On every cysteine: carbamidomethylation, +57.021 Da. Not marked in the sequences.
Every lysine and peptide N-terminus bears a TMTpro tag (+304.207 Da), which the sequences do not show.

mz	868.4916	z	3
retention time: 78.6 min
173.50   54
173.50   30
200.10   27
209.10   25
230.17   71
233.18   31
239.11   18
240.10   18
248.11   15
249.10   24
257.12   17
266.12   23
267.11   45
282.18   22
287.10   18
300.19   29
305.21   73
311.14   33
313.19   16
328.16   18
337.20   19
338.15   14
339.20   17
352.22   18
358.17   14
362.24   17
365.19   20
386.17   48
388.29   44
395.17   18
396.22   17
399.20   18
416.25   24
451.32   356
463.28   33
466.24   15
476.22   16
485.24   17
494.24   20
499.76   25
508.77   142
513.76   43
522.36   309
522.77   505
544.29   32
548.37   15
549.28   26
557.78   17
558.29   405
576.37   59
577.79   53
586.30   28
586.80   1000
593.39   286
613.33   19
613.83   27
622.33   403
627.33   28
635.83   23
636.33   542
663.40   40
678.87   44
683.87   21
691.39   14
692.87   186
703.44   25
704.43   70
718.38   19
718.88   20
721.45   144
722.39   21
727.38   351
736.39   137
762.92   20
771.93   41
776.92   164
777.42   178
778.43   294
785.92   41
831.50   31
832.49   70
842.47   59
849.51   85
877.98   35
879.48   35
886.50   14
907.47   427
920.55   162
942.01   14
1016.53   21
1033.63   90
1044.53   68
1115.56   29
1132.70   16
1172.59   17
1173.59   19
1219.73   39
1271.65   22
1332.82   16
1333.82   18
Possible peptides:
1) GTLSDEHAGVISVLAQQAAK | high
Mods: only the fixed ones; Formula: C101[13C]14H193N27[15N]4O36; Calculated monoisotopic mass: 2602.4576 Da; Error: -1.8 ppm; Bonds covered: 19 of 19; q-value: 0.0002; Precursor neutral mass: 2602.453 Da
Marked peaks: {"y1": 451.32, "y2": 522.36, "y3": 593.39, "y4": 721.45, "y5": 849.51, "y6": 920.55, "y7": 1033.63, "y8": 1132.70, "y9": 1219.73, "y10": 1332.82, "b1": 362.24, "b2": 463.28, "b3": 576.37, "b4": 663.40, "b5": 778.43, "b6": 907.47, "b7": 1044.53, "b7^2": 522.77, "b8": 1115.56, "b8^2": 558.29, "b9": 1172.59, "b9^2": 586.80, "b10": 1271.65, "b10^2": 636.33, "b11^2": 692.87, "b12^2": 736.39, "b13^2": 785.92, "b14^2": 842.47, "b15^2": 877.98, "b16^2": 942.01, "y4-18": 703.44, "y4-17": 704.43, "y5-17": 832.49, "b7-18^2": 513.76, "b8-18^2": 549.28, "b9-18^2": 577.79, "b10-18^2": 627.33, "b11-18^2": 683.87, "b12-18^2": 727.38, "b13-18^2": 776.92, "a3": 548.37, "a6": 879.48, "a7": 1016.53, "int AQ": 200.10, "int HA": 209.10, "int EH-28": 239.11, "int EH-18": 249.10, "int QQ": 257.12, "int HAG": 266.12, "int EH": 267.11, "int VIS-18": 282.18, "int VIS": 300.19, "int LAQ": 313.19, "int AQQ": 328.16, "int EHA": 338.15, "int HAGV": 365.19, "int EHAG": 395.17, "int AQQA": 399.20, "intact tag": 305.21, "b13-18^2 isotope": 777.42, "b9 isotope": 1173.59, "y10 isotope": 1333.82}

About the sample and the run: Taxon: Rattus norvegicus. For digestion, trypsin was used. MS2 spectra: HCD, acquired on Orbitrap Fusion.